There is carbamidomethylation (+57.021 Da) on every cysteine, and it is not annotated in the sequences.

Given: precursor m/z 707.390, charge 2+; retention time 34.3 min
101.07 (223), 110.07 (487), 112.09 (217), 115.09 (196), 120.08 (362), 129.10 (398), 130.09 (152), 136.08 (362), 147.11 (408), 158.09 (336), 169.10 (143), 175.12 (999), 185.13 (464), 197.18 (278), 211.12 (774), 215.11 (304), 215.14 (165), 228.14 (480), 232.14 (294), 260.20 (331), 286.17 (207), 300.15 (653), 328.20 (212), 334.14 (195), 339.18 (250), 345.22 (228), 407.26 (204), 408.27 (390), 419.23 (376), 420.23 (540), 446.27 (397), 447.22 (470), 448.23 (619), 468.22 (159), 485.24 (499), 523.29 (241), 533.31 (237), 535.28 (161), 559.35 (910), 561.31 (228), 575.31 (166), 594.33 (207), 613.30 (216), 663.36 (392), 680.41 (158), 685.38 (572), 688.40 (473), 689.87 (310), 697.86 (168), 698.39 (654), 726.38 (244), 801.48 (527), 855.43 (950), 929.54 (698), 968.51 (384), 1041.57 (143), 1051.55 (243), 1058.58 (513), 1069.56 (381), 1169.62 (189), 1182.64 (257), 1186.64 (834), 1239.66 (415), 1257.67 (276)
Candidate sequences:
1) ARQEQLELTLGR	99%
Chemical formula: C59H104N20O20
Calculated monoisotopic mass: 1412.7736 Da
Share of listed intensity explained: 59%
Bonds covered: 10 of 11
Protein match: Microtubule-actin cross-linking factor 1, isoforms 1/2/3/4/5 (MACF1, Q9UPN3)
Position in protein: 5223-5234
Organism: Homo sapiens
Measured neutral mass: 1412.765 Da
Peak annotations: immonium Q = 101.07; immonium R-17 = 112.09; y1-17 = 158.09; y1 = 175.12; b2-17 = 211.12; y2-17 = 215.11; internal LT = 215.14; b2 = 228.14; y2 = 232.14; y3-17 = 328.20; b3-17 = 339.18; y3 = 345.22; y4 = 446.27; b4-17 = 468.22; b4 = 485.24; b9^2 = 535.28; y5 = 559.35; b5 = 613.30; y11-17^2 = 663.36; y6 = 688.40; precursor-18^2 = 698.39; b6 = 726.38; y7 = 801.48; b7 = 855.43; y8 = 929.54; b8 = 968.51; a9 = 1041.57; b9-18 = 1051.55; y9 = 1058.58; b9 = 1069.56; y10-17 = 1169.62; b10 = 1182.64; y10 = 1186.64; b11 = 1239.66

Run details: The sample was prepared from Homo sapiens. The sample: strain: HEK293; material: cells; extract: total proteome; method: SILAC labelling; fraction: 14. Digestion of the proteins employed trypsin. Fragment ions were generated by HCD.